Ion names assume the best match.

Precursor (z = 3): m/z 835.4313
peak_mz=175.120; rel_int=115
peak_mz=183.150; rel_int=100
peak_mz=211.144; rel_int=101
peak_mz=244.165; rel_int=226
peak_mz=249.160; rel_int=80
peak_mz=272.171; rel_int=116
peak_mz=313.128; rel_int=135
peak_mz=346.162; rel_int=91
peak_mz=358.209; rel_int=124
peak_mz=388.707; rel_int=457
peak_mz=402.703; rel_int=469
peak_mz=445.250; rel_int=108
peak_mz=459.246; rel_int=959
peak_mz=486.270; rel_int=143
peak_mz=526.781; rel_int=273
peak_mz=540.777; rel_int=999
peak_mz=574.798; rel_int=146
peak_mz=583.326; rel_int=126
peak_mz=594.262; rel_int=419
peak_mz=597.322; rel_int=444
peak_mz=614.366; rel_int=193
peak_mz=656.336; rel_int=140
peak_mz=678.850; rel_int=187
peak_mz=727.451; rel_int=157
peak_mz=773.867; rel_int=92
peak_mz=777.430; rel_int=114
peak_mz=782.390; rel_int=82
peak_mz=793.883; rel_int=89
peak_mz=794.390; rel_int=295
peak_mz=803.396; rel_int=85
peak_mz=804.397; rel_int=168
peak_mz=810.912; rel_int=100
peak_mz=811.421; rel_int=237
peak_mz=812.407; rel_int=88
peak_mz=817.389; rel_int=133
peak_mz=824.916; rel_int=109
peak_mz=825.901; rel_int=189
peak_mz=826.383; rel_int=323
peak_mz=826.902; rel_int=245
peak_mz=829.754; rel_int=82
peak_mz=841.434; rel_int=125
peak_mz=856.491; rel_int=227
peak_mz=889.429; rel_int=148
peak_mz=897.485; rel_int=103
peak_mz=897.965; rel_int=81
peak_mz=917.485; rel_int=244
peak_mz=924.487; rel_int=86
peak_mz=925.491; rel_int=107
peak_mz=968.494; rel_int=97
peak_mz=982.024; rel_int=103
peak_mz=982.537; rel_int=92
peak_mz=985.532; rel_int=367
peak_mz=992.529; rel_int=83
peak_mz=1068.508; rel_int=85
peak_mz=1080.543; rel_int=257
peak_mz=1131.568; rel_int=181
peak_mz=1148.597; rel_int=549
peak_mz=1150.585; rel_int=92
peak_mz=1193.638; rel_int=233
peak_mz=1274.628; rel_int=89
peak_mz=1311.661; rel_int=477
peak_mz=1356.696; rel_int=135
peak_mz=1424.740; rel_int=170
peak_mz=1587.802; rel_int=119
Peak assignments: y2 (244.165); y3 (358.209); y4 (486.270); y5 (614.366); y6 (727.451); y7 (856.491); y8 (985.532); y9 (1148.597); y9^2+ (574.798); y10 (1311.661); y10^2+ (656.336); y11 (1424.740); y12 (1587.802); b4 (594.262); b5^2+ (346.162); b6 (804.397); b6^2+ (402.703); b7 (917.485); b7^2+ (459.246); b8 (1080.543); b8^2+ (540.777); b9 (1193.638); b9^2+ (597.322); b10 (1356.696); b10^2+ (678.850); b12^2+ (824.916); b13^2+ (889.429); y8-NH3 (968.494); y9-NH3 (1131.568); precursor-NH3^3+ (829.754); internal PL-CO (183.150); internal PL (211.144)
Assignment: (+42.01)-REEHPLLYLYYEELKQNPK
Certainty: possible
Measured neutral mass: 2503.272 Da

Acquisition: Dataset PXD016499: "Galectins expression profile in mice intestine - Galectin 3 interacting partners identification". The sample was obtained from Mus musculus. The protease used was trypsin. Which fragmentation method? HCD.